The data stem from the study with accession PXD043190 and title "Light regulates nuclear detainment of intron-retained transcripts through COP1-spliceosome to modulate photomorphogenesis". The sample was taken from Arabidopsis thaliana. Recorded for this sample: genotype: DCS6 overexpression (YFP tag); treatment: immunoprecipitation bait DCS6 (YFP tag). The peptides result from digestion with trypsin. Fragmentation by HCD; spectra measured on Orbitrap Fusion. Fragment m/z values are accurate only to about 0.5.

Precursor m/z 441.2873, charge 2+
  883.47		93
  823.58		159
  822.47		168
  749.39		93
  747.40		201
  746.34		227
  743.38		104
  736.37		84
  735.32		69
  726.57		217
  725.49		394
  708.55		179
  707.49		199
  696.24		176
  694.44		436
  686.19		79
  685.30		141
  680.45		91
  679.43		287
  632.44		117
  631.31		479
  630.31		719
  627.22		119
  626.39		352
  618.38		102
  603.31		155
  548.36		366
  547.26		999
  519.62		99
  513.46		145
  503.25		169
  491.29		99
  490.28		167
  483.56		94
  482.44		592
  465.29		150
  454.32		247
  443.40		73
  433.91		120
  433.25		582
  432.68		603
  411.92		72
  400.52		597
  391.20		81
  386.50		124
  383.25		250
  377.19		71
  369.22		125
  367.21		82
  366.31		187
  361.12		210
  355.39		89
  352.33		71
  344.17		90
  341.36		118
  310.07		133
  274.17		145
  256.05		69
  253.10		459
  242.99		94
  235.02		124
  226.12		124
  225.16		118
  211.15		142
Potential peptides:
#1 RVILPQR, probability 0.98
Mods: none
Elemental formula: C39H72N14O9
Calculated mass: 880.5607 Da
Precursor error: -0.7 ppm
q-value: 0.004
Measured neutral mass: 880.560 Da
Order not fixed by the main ion series: P5-Q6
Identified fragments: 256.05 -> b2; 341.36 -> a3; 352.33 -> b3-NH3; 369.22 -> b3; 383.25 -> y3-NH3; 432.68 -> prec-H2O 2+; 482.44 -> b4; 483.56 -> b4 isotope; 513.46 -> y4; 626.39 -> y5; 627.22 -> y5 isotope; 707.49 -> b6; 725.49 -> y6; 726.57 -> y6 isotope